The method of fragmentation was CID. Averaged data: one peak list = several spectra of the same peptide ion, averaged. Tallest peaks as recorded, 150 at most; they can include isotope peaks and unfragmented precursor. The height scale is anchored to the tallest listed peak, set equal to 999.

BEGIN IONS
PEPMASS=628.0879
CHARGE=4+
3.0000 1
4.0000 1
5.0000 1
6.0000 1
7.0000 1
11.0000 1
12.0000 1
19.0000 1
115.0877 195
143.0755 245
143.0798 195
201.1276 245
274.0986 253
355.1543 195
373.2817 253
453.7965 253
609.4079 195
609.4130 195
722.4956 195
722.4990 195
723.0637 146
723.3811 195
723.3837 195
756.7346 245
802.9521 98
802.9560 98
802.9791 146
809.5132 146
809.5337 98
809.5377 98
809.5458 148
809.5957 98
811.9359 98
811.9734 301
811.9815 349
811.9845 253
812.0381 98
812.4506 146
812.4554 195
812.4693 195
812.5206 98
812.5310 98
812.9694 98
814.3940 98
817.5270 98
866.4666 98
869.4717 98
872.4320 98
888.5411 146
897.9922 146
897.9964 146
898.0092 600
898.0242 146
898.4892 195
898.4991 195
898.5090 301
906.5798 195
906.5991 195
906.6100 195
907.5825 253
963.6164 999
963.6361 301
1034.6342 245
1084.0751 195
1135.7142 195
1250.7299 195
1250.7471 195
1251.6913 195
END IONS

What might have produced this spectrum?
1) AAVTGDTVGDPFKDTAGPSLHVLIK 0.99

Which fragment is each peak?
a2 (115.0877); b2 (143.0798); int. VT (201.1276); y3 (373.2817); y8^2 (453.7965); y5 (609.4079); y6 (722.4956); y21^3 (723.0637); y22^3 (756.7346); y15-18^2 (802.9560); y7 (809.5337); y15^2 (811.9734); y16^2 (869.4717); y8-18 (888.5411); y17^2 (897.9922); y8 (906.5798); y9 (963.6164); y10 (1034.6342); y21^2 (1084.0751); y11 (1135.7142); y12 (1250.7299)

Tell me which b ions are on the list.
b2.

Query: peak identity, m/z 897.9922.
m/z 897.9922 corresponds to y17^2, i.e. the last 17 residues (GDPFKDTAGPSLHVLIK), charge 2+.